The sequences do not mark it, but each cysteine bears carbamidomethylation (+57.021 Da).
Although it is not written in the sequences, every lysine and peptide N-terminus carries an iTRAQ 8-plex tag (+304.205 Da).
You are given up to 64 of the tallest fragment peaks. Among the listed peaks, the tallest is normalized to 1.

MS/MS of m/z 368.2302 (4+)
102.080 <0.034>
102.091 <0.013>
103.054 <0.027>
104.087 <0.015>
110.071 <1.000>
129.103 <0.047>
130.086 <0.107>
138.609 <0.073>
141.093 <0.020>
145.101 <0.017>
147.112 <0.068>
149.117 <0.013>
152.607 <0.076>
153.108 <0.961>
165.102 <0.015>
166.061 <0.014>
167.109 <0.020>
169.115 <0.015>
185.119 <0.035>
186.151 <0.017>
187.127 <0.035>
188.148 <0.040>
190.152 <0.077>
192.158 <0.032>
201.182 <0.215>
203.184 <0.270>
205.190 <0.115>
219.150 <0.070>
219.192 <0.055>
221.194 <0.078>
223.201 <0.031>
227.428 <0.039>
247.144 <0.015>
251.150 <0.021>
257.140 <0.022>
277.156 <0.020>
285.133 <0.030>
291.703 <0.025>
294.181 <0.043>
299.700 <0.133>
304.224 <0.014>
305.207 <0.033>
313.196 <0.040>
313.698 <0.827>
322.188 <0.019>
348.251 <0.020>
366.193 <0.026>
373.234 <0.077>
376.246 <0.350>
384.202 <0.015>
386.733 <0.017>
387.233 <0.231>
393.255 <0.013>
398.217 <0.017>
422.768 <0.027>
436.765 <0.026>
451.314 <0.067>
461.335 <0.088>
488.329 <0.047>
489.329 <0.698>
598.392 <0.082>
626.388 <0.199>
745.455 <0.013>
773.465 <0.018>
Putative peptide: ALHFVFK [0.99]
Theoretical neutral mass: 1468.9016 Da
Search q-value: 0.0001
Peak annotations: 451.314 y1 | 598.392 y2 | 299.700 y2(2+) | 422.768 y4(2+) | 376.246 b1 | 489.329 b2 | 626.388 b3 | 313.698 b3(2+) | 773.465 b4 | 387.233 b4(2+) | 436.765 b5(2+) | 348.251 a1 | 461.335 a2 | 247.144 FV internal | 251.150 LH internal | 257.140 HF-CO internal | 285.133 HF internal | 384.202 HFV internal | 398.217 LHF internal | 110.071 imm. H

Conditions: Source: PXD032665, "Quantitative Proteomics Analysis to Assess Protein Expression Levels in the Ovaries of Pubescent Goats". Species of origin: Capra hircus. Sample details: strain: Anhui white goat; material: ovary; itraq mix: prepubertal and pubertal ovaries. The peptides result from digestion with trypsin. The instrument used was Q Exactive HF.